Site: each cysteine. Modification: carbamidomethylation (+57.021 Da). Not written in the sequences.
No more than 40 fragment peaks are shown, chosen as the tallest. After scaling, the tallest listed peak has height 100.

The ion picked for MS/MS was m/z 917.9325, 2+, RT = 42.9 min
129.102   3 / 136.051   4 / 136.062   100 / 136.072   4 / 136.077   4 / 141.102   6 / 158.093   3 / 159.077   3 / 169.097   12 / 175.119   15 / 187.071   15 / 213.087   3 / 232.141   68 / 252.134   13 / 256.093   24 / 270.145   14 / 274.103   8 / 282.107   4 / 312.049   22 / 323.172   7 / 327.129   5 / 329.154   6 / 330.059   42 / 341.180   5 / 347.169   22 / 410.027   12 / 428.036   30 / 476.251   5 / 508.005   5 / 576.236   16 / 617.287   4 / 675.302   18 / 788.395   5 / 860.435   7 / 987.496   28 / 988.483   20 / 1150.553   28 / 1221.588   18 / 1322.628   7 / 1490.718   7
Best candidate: GESAPATAYGAAIVGGDN[+0.9840]GR
Confidence in the match: very high
Share of listed intensity explained: 56% | Bond coverage: 13 of 19 | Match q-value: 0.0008 | Stretches of unproven order: G1-E2, P5-A6, G10-A12, G15-D17
Labelled peaks: 136.077 Imm-Y, 141.102 int. AP-28, 158.093 y(1)-17, 159.077 a(2), 169.097 int. AP, 175.119 y(1), 187.071 b(2), 232.141 y(2), 252.134 int. PAT-18, 256.093 b(3)-18, 270.145 int. PAT, 274.103 b(3), 327.129 b(4)-18, 329.154 y(3)-18, 341.180 int. APAT, 347.169 y(3), 576.236 y(6), 675.302 y(7), 788.395 y(8), 987.496 y(11), 1150.553 y(12), 1221.588 y(13), 1322.628 y(14), 1490.718 y(16)

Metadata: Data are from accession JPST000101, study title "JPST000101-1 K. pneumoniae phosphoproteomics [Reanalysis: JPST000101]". Sample: Klebsiella pneumoniae. Sample conditions: extract: phosphopeptide enrichment. enzyme=trypsin. MS instrument: TripleTOF 5600.